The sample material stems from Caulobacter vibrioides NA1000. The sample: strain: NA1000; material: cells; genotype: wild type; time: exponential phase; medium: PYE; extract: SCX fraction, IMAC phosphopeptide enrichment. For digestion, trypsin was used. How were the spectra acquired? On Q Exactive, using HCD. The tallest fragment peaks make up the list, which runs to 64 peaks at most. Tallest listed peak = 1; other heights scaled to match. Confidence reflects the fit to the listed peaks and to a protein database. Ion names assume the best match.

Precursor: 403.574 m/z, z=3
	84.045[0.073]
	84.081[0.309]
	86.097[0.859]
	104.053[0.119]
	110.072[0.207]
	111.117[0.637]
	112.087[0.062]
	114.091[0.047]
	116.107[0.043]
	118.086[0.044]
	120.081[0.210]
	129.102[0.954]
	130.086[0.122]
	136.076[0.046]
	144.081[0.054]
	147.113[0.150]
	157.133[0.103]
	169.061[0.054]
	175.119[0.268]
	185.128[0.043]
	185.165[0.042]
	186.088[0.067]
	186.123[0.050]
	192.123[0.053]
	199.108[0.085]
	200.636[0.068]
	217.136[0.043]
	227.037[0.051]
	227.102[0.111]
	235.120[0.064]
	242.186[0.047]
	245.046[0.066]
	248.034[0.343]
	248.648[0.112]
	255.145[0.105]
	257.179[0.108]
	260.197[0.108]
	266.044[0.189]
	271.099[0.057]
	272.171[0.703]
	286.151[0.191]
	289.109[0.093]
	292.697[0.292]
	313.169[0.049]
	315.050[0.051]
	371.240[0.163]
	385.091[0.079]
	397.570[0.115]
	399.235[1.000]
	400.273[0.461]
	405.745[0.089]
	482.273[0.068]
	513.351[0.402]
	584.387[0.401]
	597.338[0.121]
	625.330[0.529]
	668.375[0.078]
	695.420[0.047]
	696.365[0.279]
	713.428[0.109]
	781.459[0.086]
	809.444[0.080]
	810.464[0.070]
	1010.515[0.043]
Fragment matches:
m/z 175.119: y1
m/z 272.171: y2
m/z 200.636: y3^2
m/z 513.351: y4
m/z 257.179: y4^2
m/z 584.387: y5
m/z 292.697: y5^2
m/z 713.428: y6
m/z 405.745: y7^2
m/z 286.151: b2
m/z 399.235: b3
m/z 248.648: b4^2
m/z 625.330: b5
m/z 313.169: b5^2
m/z 696.365: b6
m/z 809.444: b7
m/z 255.145: y2-NH3
m/z 192.123: y3-NH3^2
m/z 695.420: y6-H2O
m/z 371.240: a3
m/z 597.338: a5
m/z 668.375: a6
m/z 781.459: a7
m/z 397.570: parent-H2O^3
m/z 157.133: AL-CO internal
m/z 185.128: AL internal
m/z 199.108: PE-CO internal
m/z 227.102: PE internal
m/z 242.186: LK internal
m/z 84.045: immonium E-H2O
m/z 84.081: immonium K-NH3
m/z 86.097: immonium L/I
m/z 112.087: immonium R-NH3
Top candidate: RELPEALKPR - firm
Chemical formula: C53H93N17O15; Calculated monoisotopic mass: 1207.7037 Da; Share of listed intensity explained: 61%; Observed mass: 1207.700 Da